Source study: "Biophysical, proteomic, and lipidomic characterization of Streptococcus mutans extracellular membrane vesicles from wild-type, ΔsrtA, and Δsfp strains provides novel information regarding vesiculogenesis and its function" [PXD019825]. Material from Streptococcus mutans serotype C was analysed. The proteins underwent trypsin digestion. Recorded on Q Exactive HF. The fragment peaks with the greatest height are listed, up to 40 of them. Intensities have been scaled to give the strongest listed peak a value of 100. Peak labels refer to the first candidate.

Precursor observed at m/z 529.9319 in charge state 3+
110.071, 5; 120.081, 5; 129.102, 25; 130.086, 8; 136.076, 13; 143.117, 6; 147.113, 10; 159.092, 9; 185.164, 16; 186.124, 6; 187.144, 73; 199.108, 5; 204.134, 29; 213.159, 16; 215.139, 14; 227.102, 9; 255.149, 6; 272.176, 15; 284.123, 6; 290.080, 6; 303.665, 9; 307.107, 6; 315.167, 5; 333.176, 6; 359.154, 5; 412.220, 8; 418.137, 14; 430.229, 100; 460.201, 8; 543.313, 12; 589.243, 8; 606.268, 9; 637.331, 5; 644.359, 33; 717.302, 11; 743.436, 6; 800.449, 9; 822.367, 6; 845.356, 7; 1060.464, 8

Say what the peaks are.
m/z 147.11: y1
m/z 204.13: y2
m/z 333.18: y3
m/z 430.23: y4
m/z 543.31: y5
m/z 644.36: y6
m/z 800.45: y8
m/z 460.20: b3
m/z 589.24: b4
m/z 717.30: b5
m/z 845.36: b7
m/z 129.10: y1-H2O
m/z 130.09: y1-NH3
m/z 186.12: y2-H2O
m/z 315.17: y3-H2O
m/z 412.22: y4-H2O
m/z 272.18: a2
m/z 187.14: int. TL-CO
m/z 199.11: int. PE-CO
m/z 215.14: int. TL
m/z 227.10: int. PE
m/z 284.12: int. PEG
m/z 290.08: int. C(+57.02)E
m/z 418.14: int. C(+57.02)EQ
m/z 159.09: immonium W

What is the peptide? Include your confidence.
WIC(+57.02)EQAGVTLPEGK
Reliability: 0.99

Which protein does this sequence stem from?
Aldehyde-alcohol dehydrogenase (adhE, A0AAX1K2M4), residues 315 to 328.

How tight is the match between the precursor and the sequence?
Expected m/z 529.9327; deviation -1.5 ppm.

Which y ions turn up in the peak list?
y1, y2, y3, y4, y5, y6 and y8.

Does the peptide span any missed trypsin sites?
Missed sites: 0.